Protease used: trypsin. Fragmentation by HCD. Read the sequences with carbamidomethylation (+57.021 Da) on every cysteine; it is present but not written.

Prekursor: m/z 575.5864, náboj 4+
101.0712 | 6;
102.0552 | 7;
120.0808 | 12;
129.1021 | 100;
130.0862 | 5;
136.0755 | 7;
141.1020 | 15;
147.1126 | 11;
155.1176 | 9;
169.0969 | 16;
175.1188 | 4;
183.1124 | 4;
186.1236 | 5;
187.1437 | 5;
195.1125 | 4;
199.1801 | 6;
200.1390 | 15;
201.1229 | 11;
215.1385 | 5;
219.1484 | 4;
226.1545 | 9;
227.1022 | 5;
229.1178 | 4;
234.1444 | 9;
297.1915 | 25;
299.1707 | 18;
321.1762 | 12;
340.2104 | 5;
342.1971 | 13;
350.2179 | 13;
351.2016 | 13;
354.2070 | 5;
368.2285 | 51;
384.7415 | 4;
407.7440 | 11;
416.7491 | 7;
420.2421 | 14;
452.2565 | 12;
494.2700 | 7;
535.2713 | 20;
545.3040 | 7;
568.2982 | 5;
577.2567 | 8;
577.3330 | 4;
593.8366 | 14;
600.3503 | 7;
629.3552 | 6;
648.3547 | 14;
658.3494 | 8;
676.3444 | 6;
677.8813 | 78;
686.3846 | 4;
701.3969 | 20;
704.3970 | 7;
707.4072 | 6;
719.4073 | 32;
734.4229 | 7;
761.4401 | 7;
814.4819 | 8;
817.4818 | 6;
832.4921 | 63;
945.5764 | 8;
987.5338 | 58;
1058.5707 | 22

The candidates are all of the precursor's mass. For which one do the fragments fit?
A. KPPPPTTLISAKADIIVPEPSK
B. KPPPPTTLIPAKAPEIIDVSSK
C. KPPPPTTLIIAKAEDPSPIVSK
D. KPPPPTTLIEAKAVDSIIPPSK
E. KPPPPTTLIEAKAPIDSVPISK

Chosen: B (KPPPPTTLIPAKAPEIIDVSSK). The b and y ion matches total 10 for A, 20 for B, 10 for C, 10 for D and 10 for E.

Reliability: 0.99
Fragment annotation:
102.0552 immonium E
129.1021 y1-H2O
130.0862 y1-NH3
141.1020 internal PA-CO
147.1126 y1
169.0969 internal PA
187.1437 internal TL-CO
195.1125 internal PP
200.1390 internal AK
201.1229 internal ID-CO
215.1385 internal TL
226.1545 b2
227.1022 internal PE
229.1178 internal ID
234.1444 y2
297.1915 internal PAK
321.1762 y3
351.2016 b7-H2O²⁺
368.2285 internal PAKA
407.7440 b8-H2O²⁺
416.7491 b8²⁺
420.2421 y4
452.2565 y13³⁺
494.2700 y9²⁺
535.2713 y5
568.2982 internal PEIID
593.8366 y11²⁺
600.3503 b6-H2O
629.3552 y12²⁺
648.3547 y6
677.8813 y13²⁺
701.3969 b7-H2O
719.4073 b7
734.4229 y14²⁺
761.4401 y7
814.4819 b8-H2O
817.4818 b16-H2O²⁺
832.4921 b8
945.5764 b9
987.5338 y9
1058.5707 y10